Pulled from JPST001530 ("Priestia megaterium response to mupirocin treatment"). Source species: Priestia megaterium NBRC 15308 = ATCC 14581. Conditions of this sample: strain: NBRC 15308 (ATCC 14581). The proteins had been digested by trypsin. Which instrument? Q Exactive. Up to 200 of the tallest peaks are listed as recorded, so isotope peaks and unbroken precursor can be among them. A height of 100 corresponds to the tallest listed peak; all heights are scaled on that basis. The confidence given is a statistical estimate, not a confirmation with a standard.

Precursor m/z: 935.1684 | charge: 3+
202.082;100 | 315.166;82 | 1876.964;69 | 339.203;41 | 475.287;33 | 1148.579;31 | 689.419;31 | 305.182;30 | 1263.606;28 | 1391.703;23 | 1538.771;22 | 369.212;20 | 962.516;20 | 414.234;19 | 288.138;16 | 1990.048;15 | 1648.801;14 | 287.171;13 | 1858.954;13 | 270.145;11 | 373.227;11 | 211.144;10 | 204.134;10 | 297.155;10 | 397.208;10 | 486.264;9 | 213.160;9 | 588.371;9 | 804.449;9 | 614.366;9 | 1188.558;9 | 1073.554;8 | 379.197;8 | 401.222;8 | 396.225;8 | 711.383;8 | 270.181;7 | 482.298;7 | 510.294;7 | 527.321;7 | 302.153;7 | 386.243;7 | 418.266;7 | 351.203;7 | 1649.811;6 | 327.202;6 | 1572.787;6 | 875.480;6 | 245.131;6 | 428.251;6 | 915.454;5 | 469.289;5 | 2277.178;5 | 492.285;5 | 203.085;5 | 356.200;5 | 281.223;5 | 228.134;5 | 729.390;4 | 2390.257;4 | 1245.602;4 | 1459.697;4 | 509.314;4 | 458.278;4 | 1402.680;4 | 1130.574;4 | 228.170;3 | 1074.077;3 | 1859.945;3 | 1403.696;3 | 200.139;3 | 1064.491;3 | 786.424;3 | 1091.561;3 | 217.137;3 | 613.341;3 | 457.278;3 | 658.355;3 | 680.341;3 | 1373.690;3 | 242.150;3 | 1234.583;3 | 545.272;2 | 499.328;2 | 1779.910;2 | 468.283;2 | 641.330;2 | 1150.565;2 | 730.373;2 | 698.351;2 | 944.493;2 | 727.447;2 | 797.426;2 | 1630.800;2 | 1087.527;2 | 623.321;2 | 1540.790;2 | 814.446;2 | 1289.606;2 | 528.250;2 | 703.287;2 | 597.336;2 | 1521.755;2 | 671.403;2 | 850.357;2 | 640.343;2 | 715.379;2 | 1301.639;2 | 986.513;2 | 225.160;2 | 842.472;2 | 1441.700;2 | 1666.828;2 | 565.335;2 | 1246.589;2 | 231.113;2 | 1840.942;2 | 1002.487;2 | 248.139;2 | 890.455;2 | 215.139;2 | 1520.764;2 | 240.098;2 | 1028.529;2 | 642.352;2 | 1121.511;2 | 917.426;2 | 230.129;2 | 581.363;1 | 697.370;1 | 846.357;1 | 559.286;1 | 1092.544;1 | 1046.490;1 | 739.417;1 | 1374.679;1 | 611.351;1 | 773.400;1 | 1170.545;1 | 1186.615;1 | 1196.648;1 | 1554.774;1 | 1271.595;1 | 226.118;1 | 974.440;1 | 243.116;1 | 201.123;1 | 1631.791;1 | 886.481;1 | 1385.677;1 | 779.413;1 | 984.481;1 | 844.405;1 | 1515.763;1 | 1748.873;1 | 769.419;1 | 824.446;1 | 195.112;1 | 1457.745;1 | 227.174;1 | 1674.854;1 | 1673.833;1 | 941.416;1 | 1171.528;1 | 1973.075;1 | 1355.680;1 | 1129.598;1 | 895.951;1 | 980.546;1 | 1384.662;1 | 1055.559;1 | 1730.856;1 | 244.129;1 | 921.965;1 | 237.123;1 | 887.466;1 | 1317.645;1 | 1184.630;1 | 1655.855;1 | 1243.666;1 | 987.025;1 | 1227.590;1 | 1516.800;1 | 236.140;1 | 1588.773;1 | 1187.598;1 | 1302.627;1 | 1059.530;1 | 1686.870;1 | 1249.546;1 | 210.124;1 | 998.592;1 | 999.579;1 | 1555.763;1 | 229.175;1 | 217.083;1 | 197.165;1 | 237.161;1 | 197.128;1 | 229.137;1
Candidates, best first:
- SNLVLMGVLPLQFKDGESADTLGLTGK | 99%
PTMs: none
Elemental formula: C124H207N31O40S
Precursor mass error: -0.1 ppm
Cleavages seen: 24 of 26
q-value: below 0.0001
Protein's organism: Priestia megaterium
Observed mass: 2802.483 Da
Residues whose order the peaks leave open: S1-N2, G26-K27
Annotated peaks:
197.128,internal TL-H2O
200.139,internal NL-CO
201.123,y4-NH3++
202.082,b2
203.085,b2 M+1
204.134,y2
211.144,internal LP
213.160,internal LV
215.139,internal TL
217.083,internal ES
217.137,internal LM-CO
228.134,internal NL
229.137,internal NL M+1
242.150,internal LQ
244.129,internal KD
245.131,internal LM
270.181,internal GVL
287.171,a3
288.138,internal MGV
297.155,b3-H2O
302.153,internal LMG
305.182,y3
315.166,b3
327.202,internal NLV
339.203,internal PLQ
386.243,a4
396.225,b4-H2O
397.208,b4-NH3
401.222,internal VLMG
414.234,b4
418.266,y4
457.278,y5-H2O
475.287,y5
510.294,b5-NH3
527.321,b5
588.371,y6
614.366,internal PLQFK
640.343,b6-H2O
641.330,b6-NH3
658.355,b6
671.403,y7-H2O
689.419,y7
697.370,b7-H2O
698.351,b7-NH3
715.379,b7
729.390,internal PLQFKD
797.426,b8-NH3
804.449,y8
814.446,b8
875.480,y9
890.455,y17++
962.516,y10
986.513,y19-H2O++
1091.561,y11
1130.574,y12-H2O
1148.579,y12
1245.602,y13-H2O
1246.589,y13-NH3
1263.606,y13
1373.690,y14-H2O
1391.703,y14
1520.764,y15-H2O
1521.755,y15-NH3
1538.771,y15
1666.828,y16
1779.910,y17
1858.954,y18-H2O
1859.945,y18-H2O M+1
1876.964,y18
1990.048,y19
2277.178,y22
2390.257,y23